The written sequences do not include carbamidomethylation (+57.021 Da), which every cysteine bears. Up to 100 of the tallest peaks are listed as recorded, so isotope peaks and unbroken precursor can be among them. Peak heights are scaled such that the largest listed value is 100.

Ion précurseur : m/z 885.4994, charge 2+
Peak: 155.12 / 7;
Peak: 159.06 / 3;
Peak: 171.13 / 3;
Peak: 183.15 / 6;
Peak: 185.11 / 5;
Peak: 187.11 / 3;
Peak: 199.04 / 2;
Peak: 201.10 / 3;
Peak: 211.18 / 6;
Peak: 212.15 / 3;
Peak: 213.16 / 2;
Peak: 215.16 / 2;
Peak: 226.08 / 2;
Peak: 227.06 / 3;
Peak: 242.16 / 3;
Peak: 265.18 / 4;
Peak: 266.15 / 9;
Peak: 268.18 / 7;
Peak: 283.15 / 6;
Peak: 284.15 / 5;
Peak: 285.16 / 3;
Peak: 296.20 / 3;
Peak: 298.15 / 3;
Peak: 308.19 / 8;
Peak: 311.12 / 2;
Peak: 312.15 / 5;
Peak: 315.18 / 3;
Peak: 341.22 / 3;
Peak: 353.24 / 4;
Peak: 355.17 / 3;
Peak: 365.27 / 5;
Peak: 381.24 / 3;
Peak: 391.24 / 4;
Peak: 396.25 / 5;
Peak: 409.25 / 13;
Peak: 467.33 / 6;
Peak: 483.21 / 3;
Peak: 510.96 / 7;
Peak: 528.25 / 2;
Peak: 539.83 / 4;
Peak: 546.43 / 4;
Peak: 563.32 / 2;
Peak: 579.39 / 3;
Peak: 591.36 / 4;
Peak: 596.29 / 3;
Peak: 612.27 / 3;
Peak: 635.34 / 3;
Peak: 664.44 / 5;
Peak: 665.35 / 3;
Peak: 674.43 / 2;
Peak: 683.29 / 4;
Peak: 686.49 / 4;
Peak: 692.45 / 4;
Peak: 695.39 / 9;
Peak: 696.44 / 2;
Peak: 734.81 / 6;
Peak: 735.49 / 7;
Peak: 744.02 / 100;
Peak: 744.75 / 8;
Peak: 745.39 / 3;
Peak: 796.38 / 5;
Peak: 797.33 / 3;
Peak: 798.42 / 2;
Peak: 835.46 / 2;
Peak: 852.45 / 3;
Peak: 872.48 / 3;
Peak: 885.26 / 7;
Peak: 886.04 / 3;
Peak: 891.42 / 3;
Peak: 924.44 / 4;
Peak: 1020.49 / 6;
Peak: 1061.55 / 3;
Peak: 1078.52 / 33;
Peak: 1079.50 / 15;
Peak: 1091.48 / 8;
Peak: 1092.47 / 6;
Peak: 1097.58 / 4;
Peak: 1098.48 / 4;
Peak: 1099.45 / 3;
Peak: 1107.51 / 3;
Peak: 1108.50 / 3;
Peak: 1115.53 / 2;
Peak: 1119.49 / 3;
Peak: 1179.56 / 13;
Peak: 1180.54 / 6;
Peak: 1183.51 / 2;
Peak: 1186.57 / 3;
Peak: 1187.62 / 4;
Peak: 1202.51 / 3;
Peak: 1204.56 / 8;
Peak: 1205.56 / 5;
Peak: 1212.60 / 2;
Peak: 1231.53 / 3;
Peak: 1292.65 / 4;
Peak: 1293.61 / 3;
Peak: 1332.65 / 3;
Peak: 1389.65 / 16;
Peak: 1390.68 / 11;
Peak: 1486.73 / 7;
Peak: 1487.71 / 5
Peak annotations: {"155.12": "y1 +K(+8)", "283.15": "y2 +Q", "396.25": "y3 +L", "467.33": "y4 +A", "596.29": "y5 +E", "852.45": "y7 +QQ", "1078.52": "y9 +PE", "1179.56": "y10 +T", "1292.65": "y11 +L", "1389.65": "y12 +P", "695.39": "y12++", "1486.73": "y13 +P", "744.02": "y13++", "171.13": "b2 +LG", "381.24": "b4 +LP", "591.36": "b6 +PL", "692.45": "b7 +T", "265.18": "y2-H2O", "835.46": "y7-NH3", "1061.55": "y9-NH3", "674.43": "b7-H2O", "353.24": "a4", "563.32": "a6", "664.44": "a7", "266.15": "b3-H2O or y2-NH3", "1079.50": "y9 isotope", "1180.54": "y10 isotope", "1293.61": "y11 isotope", "1390.68": "y12 isotope"}
Peptide matches:
#1 LGLPPLTPEQQEALQK(+8) [99%]
Mods: a heavy SILAC label on K16
Formula: C73[13C]6H132N18[15N]2O25
Mass error: +1.6 ppm
Explained intensity: 51%
Bonds covered: 12 of 15
From protein: Poly(U)-binding-splicing factor PUF60 (PUF60, Q9UHX1)
Protein positions: 54-69
Precursor neutral mass: 1768.984 Da
Stretches of unproven order: L1-G2, P8-E9

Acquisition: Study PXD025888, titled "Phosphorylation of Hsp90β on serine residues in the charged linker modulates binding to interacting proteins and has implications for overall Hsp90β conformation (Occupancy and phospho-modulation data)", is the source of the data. Organism: Homo sapiens. Instrument for these spectra: Orbitrap Fusion. The fragment scans are low resolution (about ±0.5 m/z).